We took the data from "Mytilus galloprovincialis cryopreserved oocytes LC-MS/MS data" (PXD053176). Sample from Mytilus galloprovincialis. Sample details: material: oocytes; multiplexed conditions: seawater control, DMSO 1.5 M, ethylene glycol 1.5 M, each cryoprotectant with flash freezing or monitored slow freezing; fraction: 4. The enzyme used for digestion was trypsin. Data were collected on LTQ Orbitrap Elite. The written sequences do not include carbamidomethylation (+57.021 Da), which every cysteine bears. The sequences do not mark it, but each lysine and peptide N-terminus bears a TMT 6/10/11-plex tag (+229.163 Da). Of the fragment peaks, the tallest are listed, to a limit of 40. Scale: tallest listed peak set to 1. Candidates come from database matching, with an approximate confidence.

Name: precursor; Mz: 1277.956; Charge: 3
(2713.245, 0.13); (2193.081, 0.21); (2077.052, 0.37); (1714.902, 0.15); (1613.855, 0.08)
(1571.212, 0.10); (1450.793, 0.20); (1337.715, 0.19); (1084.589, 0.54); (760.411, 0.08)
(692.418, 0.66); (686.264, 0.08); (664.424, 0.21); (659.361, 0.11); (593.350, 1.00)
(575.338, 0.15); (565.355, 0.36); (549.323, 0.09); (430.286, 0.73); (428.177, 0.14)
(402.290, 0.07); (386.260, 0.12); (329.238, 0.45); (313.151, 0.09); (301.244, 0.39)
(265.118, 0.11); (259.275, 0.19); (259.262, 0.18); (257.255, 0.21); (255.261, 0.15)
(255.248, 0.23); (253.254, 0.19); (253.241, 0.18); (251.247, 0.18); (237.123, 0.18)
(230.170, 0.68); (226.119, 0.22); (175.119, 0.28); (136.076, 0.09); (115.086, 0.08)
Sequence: VTYVPQSDEEFDDSCVTYLNRPNITGWQIR - probable, 90%
Elemental formula: C166[13C]4H256N43[15N]O55S
Intensity explained: 77%
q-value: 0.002
Cleavage: one end was not made by the enzyme
Order taken from the database: P5-D8, E9-D12, D13-R21, P22-I24, G26-I29
Fragment assignments: 136.076 -> Y immonium, 175.119 -> y1, 226.119 -> PQ internal, 230.170 -> cleaved tag, 237.123 -> TY-CO internal, 265.118 -> TY internal, 301.244 -> a1, 313.151 -> PQS internal, 329.238 -> b1, 402.290 -> a2, 428.177 -> PQSD internal, 430.286 -> b2, 565.355 -> a3, 575.338 -> b3-H2O, 593.350 -> b3, 659.361 -> y5, 664.424 -> a4, 686.264 -> PQSDEE internal, 692.418 -> b4, 760.411 -> y6, 1084.589 -> y9, 1337.715 -> y11-NH3, 1450.793 -> y12-NH3, 1613.855 -> y13-NH3, 1714.902 -> y14-NH3, 2193.081 -> y18, 2713.245 -> y22